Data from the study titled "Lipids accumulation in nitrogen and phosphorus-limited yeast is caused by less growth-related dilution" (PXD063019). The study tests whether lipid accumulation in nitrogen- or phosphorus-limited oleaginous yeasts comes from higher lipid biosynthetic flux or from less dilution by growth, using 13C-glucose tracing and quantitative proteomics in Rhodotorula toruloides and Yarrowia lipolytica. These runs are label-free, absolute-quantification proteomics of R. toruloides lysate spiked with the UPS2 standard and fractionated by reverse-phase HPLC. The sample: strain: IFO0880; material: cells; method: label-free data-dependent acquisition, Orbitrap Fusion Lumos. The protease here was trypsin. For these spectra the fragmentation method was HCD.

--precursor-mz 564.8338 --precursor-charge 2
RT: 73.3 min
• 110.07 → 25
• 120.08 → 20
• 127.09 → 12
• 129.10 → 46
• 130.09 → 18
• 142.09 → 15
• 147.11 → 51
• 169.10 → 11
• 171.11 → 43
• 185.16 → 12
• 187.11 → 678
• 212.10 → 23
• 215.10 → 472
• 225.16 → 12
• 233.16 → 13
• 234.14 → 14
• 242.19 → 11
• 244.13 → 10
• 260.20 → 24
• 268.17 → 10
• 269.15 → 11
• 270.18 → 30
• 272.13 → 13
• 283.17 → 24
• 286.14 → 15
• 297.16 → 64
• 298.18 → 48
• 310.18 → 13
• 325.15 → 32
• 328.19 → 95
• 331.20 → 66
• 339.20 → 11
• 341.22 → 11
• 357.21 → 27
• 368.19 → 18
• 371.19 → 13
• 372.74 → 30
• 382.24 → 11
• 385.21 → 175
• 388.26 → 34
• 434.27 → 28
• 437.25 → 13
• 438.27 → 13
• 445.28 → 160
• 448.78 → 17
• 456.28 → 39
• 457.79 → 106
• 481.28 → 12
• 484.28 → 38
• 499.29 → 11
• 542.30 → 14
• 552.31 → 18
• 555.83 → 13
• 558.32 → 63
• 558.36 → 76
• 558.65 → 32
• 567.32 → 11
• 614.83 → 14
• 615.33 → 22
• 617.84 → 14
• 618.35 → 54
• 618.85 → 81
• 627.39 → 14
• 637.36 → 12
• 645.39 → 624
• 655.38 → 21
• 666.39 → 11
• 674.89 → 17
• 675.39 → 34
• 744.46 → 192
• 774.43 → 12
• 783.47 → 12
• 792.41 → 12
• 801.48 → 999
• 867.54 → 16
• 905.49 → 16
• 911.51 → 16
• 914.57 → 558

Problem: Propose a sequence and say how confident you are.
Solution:
#1 DVLGVSLGGALK, 0.99

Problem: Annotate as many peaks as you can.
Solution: 147.11 is y1, 260.20 is y2, 388.26 is y4, 445.28 is y5, 558.36 is y6, 645.39 is y7, 744.46 is y8, 372.74 is y8++, 801.48 is y9, 914.57 is y10, 457.79 is y10++, 215.10 is b2, 328.19 is b3, 385.21 is b4, 484.28 is b5, 129.10 is y1-H2O, 130.09 is y1-NH3, 242.19 is y2-H2O, 627.39 is y7-H2O, 783.47 is y9-H2O, 448.78 is y10-H2O++, 310.18 is b3-H2O, 666.39 is b7-H2O, 187.11 is a2, 357.21 is a4, 456.28 is a5, 555.83 is p-H2O++, 171.11 is internal-LG, 244.13 is internal-GVS, 270.18 is internal-VLG

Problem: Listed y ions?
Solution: y1, y2, y4, y5, y6, y7, y8, y9 and y10.

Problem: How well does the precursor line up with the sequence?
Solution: Taking 564.8348 as the calculated m/z, the error equals -1.7 ppm.